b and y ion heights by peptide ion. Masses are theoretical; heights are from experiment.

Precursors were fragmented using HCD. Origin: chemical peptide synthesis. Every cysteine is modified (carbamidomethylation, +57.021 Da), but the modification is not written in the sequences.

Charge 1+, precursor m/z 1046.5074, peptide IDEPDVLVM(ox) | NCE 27
(669.309 999) b6
(782.393 599) b7
(689.354 529) y6
(881.461 300) b8
(378.206 270) y3
(265.122 220) y2
(166.053 200) y1
(570.241 140) b5
(358.161 130) b3
(477.274 100) y4
(229.118 50) b2
(818.396 50) y7
(455.214 20) b4

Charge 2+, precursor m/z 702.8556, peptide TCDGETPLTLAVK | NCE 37
(741.487 999) y7
(262.086 639) b2
(1143.626 440) y11
(842.535 400) y8
(317.218 370) y3
(531.350 370) y5
(1028.599 340) y10
(430.302 330) y4
(147.113 270) y1
(377.113 250) b3
(246.181 230) y2
(971.577 90) y9
(434.134 80) b4
(563.177 70) b5
(644.434 60) y6
(664.224 60) b6

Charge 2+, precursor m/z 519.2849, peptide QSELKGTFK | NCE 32
(452.250 999) y4
(147.113 959) y1
(580.345 659) y5
(822.472 420) y7
(294.181 410) y2
(693.429 390) y6
(909.504 350) y8
(455.256 260) y8^2+
(347.218 200) y6^2+
(216.098 180) b2
(446.232 140) b8^2+
(891.457 140) b8
(345.140 100) b3
(395.229 90) y3
(411.740 70) y7^2+
(458.225 40) b4
(290.676 20) y5^2+
(643.341 10) b6

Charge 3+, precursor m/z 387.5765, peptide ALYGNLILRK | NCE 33
(813.531 999) y7
(529.382 959) y4
(416.298 769) y3
(642.466 460) y5
(756.509 370) y6
(407.269 210) y7^2+
(185.128 200) b2
(488.801 200) y8^2+
(303.214 170) y2
(976.594 80) y8
(378.758 70) y6^2+
(147.113 60) y1
(321.737 50) y5^2+
(519.256 20) b5
(265.195 10) y4^2+

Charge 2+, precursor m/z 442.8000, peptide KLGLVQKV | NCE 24
(643.414 999) y6
(756.498 870) y7
(639.419 725) b6
(511.360 370) b5
(246.181 338) y2
(767.514 242) b7
(242.186 177) b2
(473.308 177) y4
(374.240 145) y3
(118.086 129) y1
(384.261 129) b7^2+
(412.292 129) b4
(586.392 32) y5
(378.753 16) y7^2+

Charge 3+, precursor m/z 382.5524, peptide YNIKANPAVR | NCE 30
(627.357 999) y6
(442.277 929) y4
(175.119 559) y1
(378.230 500) y7^2+
(755.452 470) y7
(345.224 380) y3
(221.642 370) y4^2+
(556.320 330) y5
(274.187 280) y2
(278.114 230) b2
(491.793 230) y9^2+
(434.772 130) y8^2+
(590.330 90) b5
(704.373 70) b6
(391.198 60) b3
(314.182 30) y6^2+

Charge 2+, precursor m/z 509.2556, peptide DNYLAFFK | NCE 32
(512.287 999) y4
(230.077 779) b2
(294.181 599) y2
(625.371 589) y5
(788.434 460) y6
(441.250 380) y3
(147.113 260) y1
(393.140 130) b3
(506.225 10) b4

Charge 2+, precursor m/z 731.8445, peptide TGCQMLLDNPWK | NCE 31
(885.483 999) y7
(1016.523 849) y8
(772.399 769) y6
(430.245 649) y3
(659.315 519) y5
(319.107 380) b3
(544.288 370) y4
(1144.582 330) y9
(447.166 180) b4
(578.206 150) b5
(159.076 130) b2
(333.192 120) y2
(147.113 100) y1
(652.810 70) y10^2+
(691.290 70) b6
(1304.613 40) y10
(804.374 20) b7